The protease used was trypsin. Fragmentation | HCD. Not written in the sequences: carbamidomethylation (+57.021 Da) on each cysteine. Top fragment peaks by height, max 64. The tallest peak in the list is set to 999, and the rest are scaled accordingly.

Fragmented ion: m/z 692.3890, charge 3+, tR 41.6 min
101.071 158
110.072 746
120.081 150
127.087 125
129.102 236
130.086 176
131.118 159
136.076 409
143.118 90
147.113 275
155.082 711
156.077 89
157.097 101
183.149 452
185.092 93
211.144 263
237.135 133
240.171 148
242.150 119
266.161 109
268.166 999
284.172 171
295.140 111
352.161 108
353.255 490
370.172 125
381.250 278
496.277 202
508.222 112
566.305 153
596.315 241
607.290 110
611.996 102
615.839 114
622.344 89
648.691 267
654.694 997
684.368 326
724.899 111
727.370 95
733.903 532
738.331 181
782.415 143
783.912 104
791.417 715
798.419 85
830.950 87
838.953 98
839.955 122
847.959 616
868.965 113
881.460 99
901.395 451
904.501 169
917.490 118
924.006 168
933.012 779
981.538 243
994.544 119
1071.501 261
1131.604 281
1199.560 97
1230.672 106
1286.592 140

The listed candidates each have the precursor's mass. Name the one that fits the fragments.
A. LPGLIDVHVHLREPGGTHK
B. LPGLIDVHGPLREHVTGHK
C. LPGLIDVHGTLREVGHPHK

Answer: A
How many b and y ions does each candidate match? 19 for A, 14 for B and 14 for C.

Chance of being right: 99%
Fragment ions: 147.113 (y1) | 284.172 (y2) | 596.315 (y6) | 881.460 (y8) | 994.544 (y9) | 1131.604 (y10) | 566.305 (y10²⁺) | 1230.672 (y11) | 615.839 (y11²⁺) | 684.368 (y12²⁺) | 733.903 (y13²⁺) | 791.417 (y14²⁺) | 847.959 (y15²⁺) | 904.501 (y16²⁺) | 933.012 (y17²⁺) | 622.344 (y17³⁺) | 981.538 (y18²⁺) | 654.694 (y18³⁺) | 211.144 (b2) | 268.166 (b3) | 381.250 (b4) | 129.102 (y1-H2O) | 130.086 (y1-NH3) | 266.161 (y2-H2O) | 724.899 (y13-H2O²⁺) | 782.415 (y14-H2O²⁺) | 838.953 (y15-H2O²⁺) | 924.006 (y17-H2O²⁺) | 183.149 (a2) | 240.171 (a3) | 353.255 (a4) | 127.087 (PG-CO internal) | 155.082 (PG internal) | 237.135 (VH internal) | 352.161 (DVH internal) | 496.277 (PGLID internal) | 110.072 (imm(H))